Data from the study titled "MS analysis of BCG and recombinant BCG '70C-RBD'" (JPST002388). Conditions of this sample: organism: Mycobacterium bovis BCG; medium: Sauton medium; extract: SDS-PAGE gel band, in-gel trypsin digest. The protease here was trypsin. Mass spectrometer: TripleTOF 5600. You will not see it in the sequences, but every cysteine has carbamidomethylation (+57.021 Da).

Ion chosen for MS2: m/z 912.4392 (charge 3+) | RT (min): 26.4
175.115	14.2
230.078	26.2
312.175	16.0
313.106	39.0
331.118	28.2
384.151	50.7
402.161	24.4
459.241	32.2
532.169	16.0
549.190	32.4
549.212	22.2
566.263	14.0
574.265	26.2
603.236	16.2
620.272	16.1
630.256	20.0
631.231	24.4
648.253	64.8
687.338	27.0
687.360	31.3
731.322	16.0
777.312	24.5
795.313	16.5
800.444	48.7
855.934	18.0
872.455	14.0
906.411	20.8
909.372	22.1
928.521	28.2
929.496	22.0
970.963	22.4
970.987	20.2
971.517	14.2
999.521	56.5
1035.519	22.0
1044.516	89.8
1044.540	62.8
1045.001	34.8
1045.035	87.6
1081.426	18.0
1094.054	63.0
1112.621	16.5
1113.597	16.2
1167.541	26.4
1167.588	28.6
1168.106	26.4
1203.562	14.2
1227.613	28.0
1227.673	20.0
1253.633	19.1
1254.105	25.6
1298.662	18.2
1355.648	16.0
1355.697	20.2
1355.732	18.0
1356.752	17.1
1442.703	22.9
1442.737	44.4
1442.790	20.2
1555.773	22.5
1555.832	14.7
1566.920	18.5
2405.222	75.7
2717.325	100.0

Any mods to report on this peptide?
Yes. On the peptide: oxidation on M5.

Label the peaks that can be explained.
y1 +R: 175.115
y2 +H: 312.175
y3 +F: 459.241
y4 +D: 574.265
y5 +L: 687.360
y6 +L: 800.444
y7 +Q: 928.521
y8 +A: 999.521
y9 +L: 1112.621
y10 +D: 1227.673
y11 +A: 1298.662
y12 +G: 1355.697
y13 +S: 1442.737
y14 +L: 1555.832
y18 2+: 970.987
y19 2+ +F: 1044.540
y20 2+ +V: 1094.054
y21 2+ +M(ox): 1167.588
y22 +A: 2405.222
y23 2+ +T: 1253.633
b2 +ND: 230.078
b3 +T: 331.118
b4 +A: 402.161
b5 +M(ox): 549.190
b6 +V: 648.253
b7 +F: 795.313
b8 +N: 909.372
b10 +GD: 1081.426
y19-H2O 2+: 1035.519
b3-H2O: 313.106
b4-H2O: 384.151
b5-NH3: 532.169
b6-H2O: 630.256
b6-NH3: 631.231
b7-H2O: 777.312
a6: 620.272
parent-H2O 3+: 906.411
y19 2+ 13C: 1045.035
y21 2+ 13C: 1168.106

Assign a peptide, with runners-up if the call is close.
NDTAM(ox)VFNGDVLSGADLAQLLDFHR, probability 99%

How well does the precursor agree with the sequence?
Theoretical m/z = 912.4413, thus error = -2.3 ppm.

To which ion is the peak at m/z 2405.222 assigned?
Ion: y22. m/z: 2405.222. Corresponds to the last 22 residues (AMVFNGDVLSGADLAQLLDFHR), charge 1+.